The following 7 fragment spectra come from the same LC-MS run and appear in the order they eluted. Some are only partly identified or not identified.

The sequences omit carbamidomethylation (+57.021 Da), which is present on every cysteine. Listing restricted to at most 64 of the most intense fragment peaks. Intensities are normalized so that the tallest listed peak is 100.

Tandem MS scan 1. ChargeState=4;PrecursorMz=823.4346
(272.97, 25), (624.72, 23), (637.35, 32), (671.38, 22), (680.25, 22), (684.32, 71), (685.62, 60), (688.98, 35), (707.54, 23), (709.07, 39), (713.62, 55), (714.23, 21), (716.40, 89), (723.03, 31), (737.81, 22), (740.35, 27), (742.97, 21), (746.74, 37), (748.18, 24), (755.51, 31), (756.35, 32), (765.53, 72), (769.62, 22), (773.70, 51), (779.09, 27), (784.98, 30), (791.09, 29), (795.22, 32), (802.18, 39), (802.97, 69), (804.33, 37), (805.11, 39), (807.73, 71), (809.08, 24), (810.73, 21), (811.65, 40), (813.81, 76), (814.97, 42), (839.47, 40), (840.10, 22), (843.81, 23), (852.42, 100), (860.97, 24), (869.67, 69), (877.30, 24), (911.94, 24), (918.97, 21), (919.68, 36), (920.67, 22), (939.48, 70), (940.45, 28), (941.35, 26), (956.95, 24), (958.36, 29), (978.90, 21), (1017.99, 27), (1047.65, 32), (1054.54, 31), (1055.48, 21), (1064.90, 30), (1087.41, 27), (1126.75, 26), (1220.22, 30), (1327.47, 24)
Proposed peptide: LKDLAALKGHALM[+15.9949]VHAGGDNHADSPAPLGGGGAR, 0.90
Chemical formula: C140H228N46O44S | Intensity explained: 33% | Observed mass: 3289.709 Da | Stretches of unproven order: L1-D3, L4-H10, L12-M13, V14-A16, G17-D19, N20-H21, P27-R34
Peak labels:
(272.97, 25) "none", (624.72, 23) "none", (637.35, 32) "none", (671.38, 22) "none", (680.25, 22) "none", (684.32, 71) "y8", (685.62, 60) "none", (688.98, 35) "y15^2", (707.54, 23) "b7-H2O", (709.07, 39) "none", (713.62, 55) "none", (714.23, 21) "none", (716.40, 89) "none", (723.03, 31) "b21^3", (737.81, 22) "none", (740.35, 27) "none", (742.97, 21) "none", (746.74, 37) "b22^3 or y16^2", (748.18, 24) "none", (755.51, 31) "y9", (756.35, 32) "none", (765.53, 72) "none", (769.62, 22) "none", (773.70, 51) "none", (779.09, 27) "none", (784.98, 30) "b23^3", (791.09, 29) "none", (795.22, 32) "none", (802.18, 39) "none", (802.97, 69) "none", (804.33, 37) "none", (805.11, 39) "none", (807.73, 71) "none", (809.08, 24) "none", (810.73, 21) "none", (811.65, 40) "none", (813.81, 76) "b24^3 or y26^3", (814.97, 42) "none", (839.47, 40) "none", (840.10, 22) "none", (843.81, 23) "b16^2", (852.42, 100) "y10", (860.97, 24) "none", (869.67, 69) "none", (877.30, 24) "none", (911.94, 24) "none", (918.97, 21) "none", (919.68, 36) "none", (920.67, 22) "none", (939.48, 70) "y11", (940.45, 28) "y11 13C", (941.35, 26) "none", (956.95, 24) "y21^2", (958.36, 29) "b19^2", (978.90, 21) "y31^3", (1017.99, 27) "none", (1047.65, 32) "b10", (1054.54, 31) "y12", (1055.48, 21) "y12 13C", (1064.90, 30) "none", (1087.41, 27) "y23^2", (1126.75, 26) "none", (1220.22, 30) "b24^2", (1327.47, 24) "none"

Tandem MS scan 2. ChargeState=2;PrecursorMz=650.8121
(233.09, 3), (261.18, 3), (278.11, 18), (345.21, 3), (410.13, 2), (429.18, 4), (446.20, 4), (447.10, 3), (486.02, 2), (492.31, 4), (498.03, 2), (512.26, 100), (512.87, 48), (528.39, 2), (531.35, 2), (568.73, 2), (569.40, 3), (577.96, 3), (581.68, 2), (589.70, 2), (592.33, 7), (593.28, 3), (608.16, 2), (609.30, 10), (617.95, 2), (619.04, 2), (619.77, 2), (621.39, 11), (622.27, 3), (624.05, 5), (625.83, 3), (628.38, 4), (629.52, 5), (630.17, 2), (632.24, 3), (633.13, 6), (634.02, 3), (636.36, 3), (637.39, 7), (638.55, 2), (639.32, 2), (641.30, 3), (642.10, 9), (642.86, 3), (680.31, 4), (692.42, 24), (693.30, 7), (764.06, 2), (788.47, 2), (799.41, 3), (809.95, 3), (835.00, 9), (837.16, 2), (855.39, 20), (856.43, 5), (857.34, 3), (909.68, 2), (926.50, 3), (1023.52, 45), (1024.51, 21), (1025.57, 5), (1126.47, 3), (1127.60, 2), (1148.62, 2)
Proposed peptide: YNPAYAEM[+15.9949]GLR, 0.99
Chemical formula: C57H85N15O18S | Intensity explained: 66% | Observed mass: 1299.610 Da | Stretches of unproven order: G9-L10
Peak labels:
(233.09, 3) "none", (261.18, 3) "b2-NH3", (278.11, 18) "b2", (345.21, 3) "y3", (410.13, 2) "none", (429.18, 4) "b4-NH3", (446.20, 4) "b4", (447.10, 3) "none", (486.02, 2) "none", (492.31, 4) "y4", (498.03, 2) "none", (512.26, 100) "y9^2", (512.87, 48) "none", (528.39, 2) "none", (531.35, 2) "none", (568.73, 2) "none", (569.40, 3) "y10^2", (577.96, 3) "none", (581.68, 2) "none", (589.70, 2) "none", (592.33, 7) "b5-NH3", (593.28, 3) "b5-NH3 13C", (608.16, 2) "none", (609.30, 10) "b5", (617.95, 2) "none", (619.04, 2) "none", (619.77, 2) "none", (621.39, 11) "y5", (622.27, 3) "y5 13C", (624.05, 5) "none", (625.83, 3) "none", (628.38, 4) "none", (629.52, 5) "none", (630.17, 2) "none", (632.24, 3) "none", (633.13, 6) "none", (634.02, 3) "none", (636.36, 3) "none", (637.39, 7) "none", (638.55, 2) "none", (639.32, 2) "none", (641.30, 3) "none", (642.10, 9) "prec-H2O^2", (642.86, 3) "none", (680.31, 4) "b6", (692.42, 24) "y6", (693.30, 7) "y6 13C", (764.06, 2) "none", (788.47, 2) "none", (799.41, 3) "none", (809.95, 3) "none", (835.00, 9) "none", (837.16, 2) "none", (855.39, 20) "y7", (856.43, 5) "y7 13C", (857.34, 3) "none", (909.68, 2) "none", (926.50, 3) "y8", (1023.52, 45) "y9", (1024.51, 21) "y9 13C", (1025.57, 5) "none", (1126.47, 3) "b10", (1127.60, 2) "b10 13C", (1148.62, 2) "none"

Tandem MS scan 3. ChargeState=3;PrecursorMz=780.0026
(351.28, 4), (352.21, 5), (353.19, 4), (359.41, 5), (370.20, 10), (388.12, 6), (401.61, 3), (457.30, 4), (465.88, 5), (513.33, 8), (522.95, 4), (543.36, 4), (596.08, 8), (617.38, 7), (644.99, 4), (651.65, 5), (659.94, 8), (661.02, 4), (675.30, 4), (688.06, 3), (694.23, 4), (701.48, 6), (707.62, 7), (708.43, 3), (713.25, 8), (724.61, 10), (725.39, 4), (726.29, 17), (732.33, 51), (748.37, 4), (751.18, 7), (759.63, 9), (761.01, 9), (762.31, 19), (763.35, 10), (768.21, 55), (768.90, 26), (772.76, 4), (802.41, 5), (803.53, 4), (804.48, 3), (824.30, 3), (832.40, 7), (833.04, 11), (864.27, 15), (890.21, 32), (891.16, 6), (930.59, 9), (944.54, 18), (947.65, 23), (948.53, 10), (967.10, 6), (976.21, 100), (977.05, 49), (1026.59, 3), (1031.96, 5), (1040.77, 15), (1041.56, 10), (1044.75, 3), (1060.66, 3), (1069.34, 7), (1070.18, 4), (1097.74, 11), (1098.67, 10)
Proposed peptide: GSGGEGDDESEQFIQTGMHSNR, 0.99
Chemical formula: C92H140N30O40S | Intensity explained: 53% | Observed mass: 2336.986 Da | Stretches of unproven order: Q12-I14, T16-M18, H19-R22
Peak labels:
(351.28, 4) "none", (352.21, 5) "none", (353.19, 4) "none", (359.41, 5) "none", (370.20, 10) "b5-H2O", (388.12, 6) "b5", (401.61, 3) "none", (457.30, 4) "none", (465.88, 5) "none", (513.33, 8) "y4", (522.95, 4) "none", (543.36, 4) "none", (596.08, 8) "none", (617.38, 7) "none", (644.99, 4) "none", (651.65, 5) "none", (659.94, 8) "y11^2", (661.02, 4) "none", (675.30, 4) "b8", (688.06, 3) "none", (694.23, 4) "none", (701.48, 6) "none", (707.62, 7) "none", (708.43, 3) "none", (713.25, 8) "none", (724.61, 10) "y12^2", (725.39, 4) "none", (726.29, 17) "none", (732.33, 51) "y20^3", (748.37, 4) "none", (751.18, 7) "none", (759.63, 9) "none", (761.01, 9) "y21^3", (762.31, 19) "none", (763.35, 10) "none", (768.21, 55) "y13^2", (768.90, 26) "b15^2", (772.76, 4) "none", (802.41, 5) "y7", (803.53, 4) "none", (804.48, 3) "none", (824.30, 3) "none", (832.40, 7) "y14^2", (833.04, 11) "none", (864.27, 15) "none", (890.21, 32) "y15^2", (891.16, 6) "none", (930.59, 9) "y8", (944.54, 18) "none", (947.65, 23) "y16^2", (948.53, 10) "none", (967.10, 6) "none", (976.21, 100) "y17^2", (977.05, 49) "none", (1026.59, 3) "none", (1031.96, 5) "none", (1040.77, 15) "y18^2", (1041.56, 10) "none", (1044.75, 3) "none", (1060.66, 3) "none", (1069.34, 7) "none", (1070.18, 4) "none", (1097.74, 11) "y20^2", (1098.67, 10) "none"

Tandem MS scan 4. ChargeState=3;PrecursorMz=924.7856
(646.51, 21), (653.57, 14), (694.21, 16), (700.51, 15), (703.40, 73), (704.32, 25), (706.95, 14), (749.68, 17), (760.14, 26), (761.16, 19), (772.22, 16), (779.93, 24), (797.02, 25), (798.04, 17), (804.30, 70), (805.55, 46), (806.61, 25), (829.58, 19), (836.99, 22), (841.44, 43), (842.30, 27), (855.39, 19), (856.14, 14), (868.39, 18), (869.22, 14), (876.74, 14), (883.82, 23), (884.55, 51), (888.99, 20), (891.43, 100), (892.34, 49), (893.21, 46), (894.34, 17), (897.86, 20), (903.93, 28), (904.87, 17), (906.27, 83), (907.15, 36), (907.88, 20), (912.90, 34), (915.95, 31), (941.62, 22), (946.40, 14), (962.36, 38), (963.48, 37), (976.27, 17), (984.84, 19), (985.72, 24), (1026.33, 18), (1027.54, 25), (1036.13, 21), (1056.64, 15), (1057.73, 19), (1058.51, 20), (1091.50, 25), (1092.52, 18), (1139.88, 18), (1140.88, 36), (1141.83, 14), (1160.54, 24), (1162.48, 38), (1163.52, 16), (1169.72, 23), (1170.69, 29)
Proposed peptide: QDQRAAELEAQEQLAEASTGNDLER, 0.90
Chemical formula: C111H182N36O47 | Intensity explained: 36% | Observed mass: 2771.335 Da | Stretches of unproven order: Q1-Q13, N21-R25
Peak labels:
(646.51, 21) "y5", (653.57, 14) "none", (694.21, 16) "none", (700.51, 15) "none", (703.40, 73) "y6", (704.32, 25) "y6 13C", (706.95, 14) "none", (749.68, 17) "b13^2", (760.14, 26) "none", (761.16, 19) "none", (772.22, 16) "none", (779.93, 24) "none", (797.02, 25) "none", (798.04, 17) "none", (804.30, 70) "y7", (805.55, 46) "none", (806.61, 25) "none", (829.58, 19) "none", (836.99, 22) "none", (841.44, 43) "b15^2", (842.30, 27) "none", (855.39, 19) "none", (856.14, 14) "none", (868.39, 18) "none", (869.22, 14) "none", (876.74, 14) "none", (883.82, 23) "none", (884.55, 51) "none", (888.99, 20) "none", (891.43, 100) "y8", (892.34, 49) "y8 13C", (893.21, 46) "none", (894.34, 17) "none", (897.86, 20) "none", (903.93, 28) "none", (904.87, 17) "none", (906.27, 83) "b16^2", (907.15, 36) "none", (907.88, 20) "none", (912.90, 34) "none", (915.95, 31) "none", (941.62, 22) "b17^2", (946.40, 14) "none", (962.36, 38) "y9", (963.48, 37) "none", (976.27, 17) "none", (984.84, 19) "none", (985.72, 24) "none", (1026.33, 18) "none", (1027.54, 25) "none", (1036.13, 21) "none", (1056.64, 15) "none", (1057.73, 19) "none", (1058.51, 20) "none", (1091.50, 25) "y10", (1092.52, 18) "y10 13C", (1139.88, 18) "none", (1140.88, 36) "none", (1141.83, 14) "none", (1160.54, 24) "none", (1162.48, 38) "y11", (1163.52, 16) "y11 13C", (1169.72, 23) "none", (1170.69, 29) "none"

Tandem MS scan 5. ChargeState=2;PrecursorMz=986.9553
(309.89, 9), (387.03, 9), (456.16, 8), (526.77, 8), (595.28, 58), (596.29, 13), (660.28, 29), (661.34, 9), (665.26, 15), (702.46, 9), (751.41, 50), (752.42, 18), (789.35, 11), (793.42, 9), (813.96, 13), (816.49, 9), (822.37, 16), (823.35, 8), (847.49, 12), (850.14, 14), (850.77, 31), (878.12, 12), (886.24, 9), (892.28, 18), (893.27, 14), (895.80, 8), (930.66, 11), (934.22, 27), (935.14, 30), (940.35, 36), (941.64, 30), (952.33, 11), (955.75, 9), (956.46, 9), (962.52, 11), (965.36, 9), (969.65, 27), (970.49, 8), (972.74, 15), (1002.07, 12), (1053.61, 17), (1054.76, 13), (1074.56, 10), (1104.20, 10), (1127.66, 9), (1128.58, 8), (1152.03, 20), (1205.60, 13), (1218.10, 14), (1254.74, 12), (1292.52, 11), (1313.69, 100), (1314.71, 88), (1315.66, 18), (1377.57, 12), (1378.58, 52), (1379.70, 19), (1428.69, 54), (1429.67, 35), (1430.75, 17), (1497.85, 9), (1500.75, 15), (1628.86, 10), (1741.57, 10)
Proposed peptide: SWAEADPYCAAGVYADVK, 0.99
Chemical formula: C88H125N21O29S | Intensity explained: 51% | Observed mass: 1971.896 Da | Stretches of unproven order: S1-W2, E4-A5, P7-Y8, C9-A10, G12-V13, Y14-K18
Peak labels:
(309.89, 9) "none", (387.03, 9) "none", (456.16, 8) "b4-H2O", (526.77, 8) "none", (595.28, 58) "y5", (596.29, 13) "y5 13C", (660.28, 29) "b6", (661.34, 9) "b6 13C", (665.26, 15) "none", (702.46, 9) "none", (751.41, 50) "y7", (752.42, 18) "y7 13C", (789.35, 11) "none", (793.42, 9) "none", (813.96, 13) "none", (816.49, 9) "none", (822.37, 16) "y8", (823.35, 8) "y8 13C", (847.49, 12) "none", (850.14, 14) "none", (850.77, 31) "y16^2", (878.12, 12) "none", (886.24, 9) "none", (892.28, 18) "none", (893.27, 14) "none", (895.80, 8) "none", (930.66, 11) "none", (934.22, 27) "none", (935.14, 30) "none", (940.35, 36) "none", (941.64, 30) "none", (952.33, 11) "none", (955.75, 9) "none", (956.46, 9) "none", (962.52, 11) "none", (965.36, 9) "none", (969.65, 27) "none", (970.49, 8) "none", (972.74, 15) "none", (1002.07, 12) "none", (1053.61, 17) "y10", (1054.76, 13) "y10 13C", (1074.56, 10) "none", (1104.20, 10) "none", (1127.66, 9) "none", (1128.58, 8) "none", (1152.03, 20) "none", (1205.60, 13) "none", (1218.10, 14) "none", (1254.74, 12) "none", (1292.52, 11) "none", (1313.69, 100) "y12", (1314.71, 88) "y12 13C", (1315.66, 18) "none", (1377.57, 12) "none", (1378.58, 52) "b13", (1379.70, 19) "b13 13C", (1428.69, 54) "y13", (1429.67, 35) "y13 13C", (1430.75, 17) "none", (1497.85, 9) "none", (1500.75, 15) "none", (1628.86, 10) "y15", (1741.57, 10) "none"

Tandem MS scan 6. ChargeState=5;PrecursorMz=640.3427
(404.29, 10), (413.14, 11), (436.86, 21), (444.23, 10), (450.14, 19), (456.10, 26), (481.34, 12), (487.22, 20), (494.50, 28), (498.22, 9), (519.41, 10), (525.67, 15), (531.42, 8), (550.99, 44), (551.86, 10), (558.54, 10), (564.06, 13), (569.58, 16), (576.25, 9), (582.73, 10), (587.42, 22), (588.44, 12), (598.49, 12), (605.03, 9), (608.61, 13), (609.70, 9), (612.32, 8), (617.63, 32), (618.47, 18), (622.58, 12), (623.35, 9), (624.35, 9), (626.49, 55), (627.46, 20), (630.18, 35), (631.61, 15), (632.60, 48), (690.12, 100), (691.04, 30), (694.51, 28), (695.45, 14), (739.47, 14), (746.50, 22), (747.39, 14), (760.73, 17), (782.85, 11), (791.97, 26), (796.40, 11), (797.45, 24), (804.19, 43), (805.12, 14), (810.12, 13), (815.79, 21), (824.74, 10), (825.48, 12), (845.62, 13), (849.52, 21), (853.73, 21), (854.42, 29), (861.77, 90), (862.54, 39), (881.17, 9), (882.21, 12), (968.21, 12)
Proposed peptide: QSHAASATAAKINPQDDLDYLDIPAFLRR, 0.50; QSHAASATAAKLNPQDDLDYLDIPAFLRR, 0.50
Observed mass: 3196.677 Da
Peak labels under the best match:
(404.29, 10) "none", (413.14, 11) "none", (436.86, 21) "none", (444.23, 10) "y3", (450.14, 19) "none", (456.10, 26) "none", (481.34, 12) "none", (487.22, 20) "none", (494.50, 28) "none", (498.22, 9) "none", (519.41, 10) "none", (525.67, 15) "none", (531.42, 8) "none", (550.99, 44) "y9^2", (551.86, 10) "none", (558.54, 10) "none", (564.06, 13) "none", (569.58, 16) "none", (576.25, 9) "none", (582.73, 10) "none", (587.42, 22) "none", (588.44, 12) "none", (598.49, 12) "none", (605.03, 9) "none", (608.61, 13) "none", (609.70, 9) "none", (612.32, 8) "none", (617.63, 32) "y15^3", (618.47, 18) "none", (622.58, 12) "none", (623.35, 9) "none", (624.35, 9) "none", (626.49, 55) "b13^2", (627.46, 20) "none", (630.18, 35) "none", (631.61, 15) "none", (632.60, 48) "y10^2", (690.12, 100) "y11^2", (691.04, 30) "none", (694.51, 28) "none", (695.45, 14) "none", (739.47, 14) "none", (746.50, 22) "none", (747.39, 14) "none", (760.73, 17) "none", (782.85, 11) "none", (791.97, 26) "none", (796.40, 11) "b16^2", (797.45, 24) "none", (804.19, 43) "y13^2", (805.12, 14) "none", (810.12, 13) "none", (815.79, 21) "none", (824.74, 10) "none", (825.48, 12) "b9", (845.62, 13) "none", (849.52, 21) "none", (853.73, 21) "none", (854.42, 29) "none", (861.77, 90) "y14^2", (862.54, 39) "none", (881.17, 9) "none", (882.21, 12) "none", (968.21, 12) "b19^2"

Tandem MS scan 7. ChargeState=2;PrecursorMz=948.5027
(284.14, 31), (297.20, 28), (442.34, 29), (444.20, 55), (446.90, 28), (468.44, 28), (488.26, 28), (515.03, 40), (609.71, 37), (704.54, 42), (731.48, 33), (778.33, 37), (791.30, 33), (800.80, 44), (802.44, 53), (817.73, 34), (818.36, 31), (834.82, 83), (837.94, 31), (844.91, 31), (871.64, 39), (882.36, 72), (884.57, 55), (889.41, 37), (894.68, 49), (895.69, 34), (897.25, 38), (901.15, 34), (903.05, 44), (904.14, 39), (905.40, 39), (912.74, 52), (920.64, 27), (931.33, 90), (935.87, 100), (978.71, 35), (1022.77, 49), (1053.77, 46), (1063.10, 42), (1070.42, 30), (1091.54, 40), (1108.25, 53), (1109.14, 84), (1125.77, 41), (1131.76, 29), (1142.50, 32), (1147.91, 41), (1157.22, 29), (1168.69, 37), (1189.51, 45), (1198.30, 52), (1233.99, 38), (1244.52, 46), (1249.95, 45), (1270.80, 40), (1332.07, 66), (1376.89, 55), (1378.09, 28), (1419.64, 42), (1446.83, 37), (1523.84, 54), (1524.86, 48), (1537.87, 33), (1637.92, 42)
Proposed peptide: KMLFGMGSLSLGELAGER, 0.90
Chemical formula: C82H138N22O25S2 | Intensity explained: 13% | Observed mass: 1894.991 Da | Stretches of unproven order: M2-L3, G5-G7, S8-L9, S10-L11, G12-R18
Peak labels:
(284.14, 31) "none", (297.20, 28) "none", (442.34, 29) "none", (444.20, 55) "none", (446.90, 28) "none", (468.44, 28) "none", (488.26, 28) "none", (515.03, 40) "none", (609.71, 37) "none", (704.54, 42) "none", (731.48, 33) "y7", (778.33, 37) "none", (791.30, 33) "none", (800.80, 44) "none", (802.44, 53) "none", (817.73, 34) "none", (818.36, 31) "none", (834.82, 83) "none", (837.94, 31) "none", (844.91, 31) "none", (871.64, 39) "none", (882.36, 72) "none", (884.57, 55) "y17^2", (889.41, 37) "none", (894.68, 49) "none", (895.69, 34) "none", (897.25, 38) "none", (901.15, 34) "none", (903.05, 44) "none", (904.14, 39) "none", (905.40, 39) "none", (912.74, 52) "none", (920.64, 27) "none", (931.33, 90) "y9", (935.87, 100) "none", (978.71, 35) "none", (1022.77, 49) "none", (1053.77, 46) "none", (1063.10, 42) "none", (1070.42, 30) "none", (1091.54, 40) "none", (1108.25, 53) "none", (1109.14, 84) "none", (1125.77, 41) "none", (1131.76, 29) "y11", (1142.50, 32) "none", (1147.91, 41) "none", (1157.22, 29) "none", (1168.69, 37) "none", (1189.51, 45) "none", (1198.30, 52) "none", (1233.99, 38) "none", (1244.52, 46) "none", (1249.95, 45) "none", (1270.80, 40) "none", (1332.07, 66) "none", (1376.89, 55) "y14", (1378.09, 28) "none", (1419.64, 42) "none", (1446.83, 37) "none", (1523.84, 54) "y15", (1524.86, 48) "y15 13C", (1537.87, 33) "none", (1637.92, 42) "none"

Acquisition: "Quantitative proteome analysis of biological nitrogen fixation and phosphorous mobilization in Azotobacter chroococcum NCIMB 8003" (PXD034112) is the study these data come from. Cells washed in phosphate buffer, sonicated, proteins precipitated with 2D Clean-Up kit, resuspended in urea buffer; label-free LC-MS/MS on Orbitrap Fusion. Recorded for this sample: organism: Azotobacter chroococcum; strain: NCIMB 8003; material: cells. Enzyme: trypsin. How were the spectra acquired? On Orbitrap Fusion, using CID. MS2 resolution: low (0.5 m/z tolerance).